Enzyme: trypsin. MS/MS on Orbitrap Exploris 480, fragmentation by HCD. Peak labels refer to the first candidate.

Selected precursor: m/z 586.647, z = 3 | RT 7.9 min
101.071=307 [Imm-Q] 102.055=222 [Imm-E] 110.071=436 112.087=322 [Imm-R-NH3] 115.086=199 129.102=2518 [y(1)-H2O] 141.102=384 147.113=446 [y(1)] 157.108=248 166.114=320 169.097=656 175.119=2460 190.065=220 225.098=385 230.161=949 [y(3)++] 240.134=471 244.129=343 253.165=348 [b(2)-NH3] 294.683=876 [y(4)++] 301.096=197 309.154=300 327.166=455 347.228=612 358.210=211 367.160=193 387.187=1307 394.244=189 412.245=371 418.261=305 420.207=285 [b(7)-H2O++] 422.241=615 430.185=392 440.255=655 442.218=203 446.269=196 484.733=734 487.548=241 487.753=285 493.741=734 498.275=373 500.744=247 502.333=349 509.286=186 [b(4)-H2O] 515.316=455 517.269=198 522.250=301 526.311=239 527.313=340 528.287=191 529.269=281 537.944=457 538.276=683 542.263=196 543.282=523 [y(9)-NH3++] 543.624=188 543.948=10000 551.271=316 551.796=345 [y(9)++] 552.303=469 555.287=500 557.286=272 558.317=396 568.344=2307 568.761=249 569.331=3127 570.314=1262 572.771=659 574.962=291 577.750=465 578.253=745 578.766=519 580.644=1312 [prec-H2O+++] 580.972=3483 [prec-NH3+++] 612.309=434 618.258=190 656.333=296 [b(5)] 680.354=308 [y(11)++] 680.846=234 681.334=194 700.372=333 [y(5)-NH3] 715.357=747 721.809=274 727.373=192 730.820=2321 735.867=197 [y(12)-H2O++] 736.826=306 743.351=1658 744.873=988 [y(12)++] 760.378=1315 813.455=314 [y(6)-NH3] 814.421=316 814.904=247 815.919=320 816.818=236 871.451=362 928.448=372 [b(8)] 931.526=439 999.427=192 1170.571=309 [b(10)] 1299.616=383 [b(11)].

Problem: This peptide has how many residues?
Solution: Residues: 14.

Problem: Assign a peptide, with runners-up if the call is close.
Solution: IREQENSALEERRK
Assignment confidence: 99%
Other contenders: n/a

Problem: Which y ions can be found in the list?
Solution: y1, y3, y4, y9, y11 and y12.